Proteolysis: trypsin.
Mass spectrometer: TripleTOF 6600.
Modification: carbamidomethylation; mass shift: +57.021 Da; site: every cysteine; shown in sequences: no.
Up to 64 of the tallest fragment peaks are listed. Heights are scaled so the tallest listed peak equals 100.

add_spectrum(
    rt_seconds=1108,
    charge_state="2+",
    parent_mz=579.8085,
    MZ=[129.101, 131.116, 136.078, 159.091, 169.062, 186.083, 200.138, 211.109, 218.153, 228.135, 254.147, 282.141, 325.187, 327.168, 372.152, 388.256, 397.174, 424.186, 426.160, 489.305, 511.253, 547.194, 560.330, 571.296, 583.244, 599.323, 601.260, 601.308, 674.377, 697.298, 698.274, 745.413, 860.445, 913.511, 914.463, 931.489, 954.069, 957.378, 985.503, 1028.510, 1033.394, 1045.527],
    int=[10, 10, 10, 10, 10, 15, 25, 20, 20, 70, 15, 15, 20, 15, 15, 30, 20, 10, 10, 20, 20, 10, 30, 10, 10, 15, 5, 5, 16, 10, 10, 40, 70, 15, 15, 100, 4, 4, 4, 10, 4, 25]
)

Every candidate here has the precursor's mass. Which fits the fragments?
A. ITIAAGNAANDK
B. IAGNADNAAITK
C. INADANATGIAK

Answer: C

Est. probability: 99%
Peaks accounted for:
y10	931.489
b2	228.135
y9	860.445
y8	745.413
y4	388.256
y6	560.330
a2	200.138
y11	1045.527
b2-NH3	211.109
y2	218.153
b4-NH3	397.174
y5	489.305
y7	674.377
b3-NH3	282.141
internal NADA	372.152
y10-NH3	914.463
y1-H2O	129.101
parent-NH3^2+	571.296
y11-NH3	1028.510